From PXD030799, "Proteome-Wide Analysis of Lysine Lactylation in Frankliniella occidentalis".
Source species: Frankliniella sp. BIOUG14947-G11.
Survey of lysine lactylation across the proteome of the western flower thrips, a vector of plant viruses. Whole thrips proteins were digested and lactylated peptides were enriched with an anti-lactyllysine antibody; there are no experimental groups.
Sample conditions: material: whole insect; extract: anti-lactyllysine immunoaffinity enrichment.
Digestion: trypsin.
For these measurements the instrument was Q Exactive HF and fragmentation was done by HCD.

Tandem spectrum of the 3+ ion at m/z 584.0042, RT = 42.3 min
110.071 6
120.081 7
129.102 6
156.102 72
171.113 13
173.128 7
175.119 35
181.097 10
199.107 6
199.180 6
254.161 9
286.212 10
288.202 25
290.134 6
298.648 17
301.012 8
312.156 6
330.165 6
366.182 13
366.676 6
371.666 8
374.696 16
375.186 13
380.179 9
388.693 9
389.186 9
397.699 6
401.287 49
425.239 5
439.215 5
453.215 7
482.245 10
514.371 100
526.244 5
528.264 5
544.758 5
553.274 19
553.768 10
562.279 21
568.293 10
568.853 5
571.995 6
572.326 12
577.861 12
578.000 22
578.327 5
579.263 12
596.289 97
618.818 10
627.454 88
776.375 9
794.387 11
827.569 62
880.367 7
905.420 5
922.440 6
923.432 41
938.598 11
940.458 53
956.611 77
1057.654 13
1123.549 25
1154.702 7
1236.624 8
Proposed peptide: RPNNNPTEK(+72.02)IILIR
Conf.: 90%
Mods: lactylation on K9
Elemental formula: C76H132N24O23
Error: +0.6 ppm
Intensity explained: 76%
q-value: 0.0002
Precursor neutral mass: 1748.991 Da
Residues whose order the peaks leave open: R1-P2
Peak annotations:
| m/z | ion |
|---|---|
| 175.119 | y1+ |
| 288.202 | y2+ |
| 401.287 | y3+ |
| 514.371 | y4+ |
| 627.454 | y5+ |
| 827.569 | y6+ |
| 956.611 | y7+ |
| 1057.654 | y8+ |
| 1154.702 | y9+ |
| 577.861 | y9++ |
| 254.161 | b2+ |
| 482.245 | b4+ |
| 596.289 | b5+ |
| 298.648 | b5++ |
| 794.387 | b7+ |
| 397.699 | b7++ |
| 923.432 | b8+ |
| 1123.549 | b9+ |
| 562.279 | b9++ |
| 1236.624 | b10+ |
| 618.818 | b10++ |
| 938.598 | y7-H2O+ |
| 568.853 | y9-H2O++ |
| 579.263 | b5-NH3+ |
| 290.134 | b5-NH3++ |
| 776.375 | b7-H2O+ |
| 388.693 | b7-H2O++ |
| 389.186 | b7-NH3++ |
| 905.420 | b8-H2O+ |
| 453.215 | b8-H2O++ |
| 553.274 | b9-H2O++ |
| 553.768 | b9-NH3++ |
| 568.293 | a5+ |
| 578.000 | precursor-H2O+++ |
| 578.327 | precursor-NH3+++ |
| 171.113 | internal-PT-CO |
| 181.097 | internal-PT-H2O |
| 199.107 | internal-PT |
| 312.156 | internal-EK(+72.02)-H2O |
| 330.165 | internal-EK(+72.02) |
| 528.264 | internal-PTEK(+72.02) |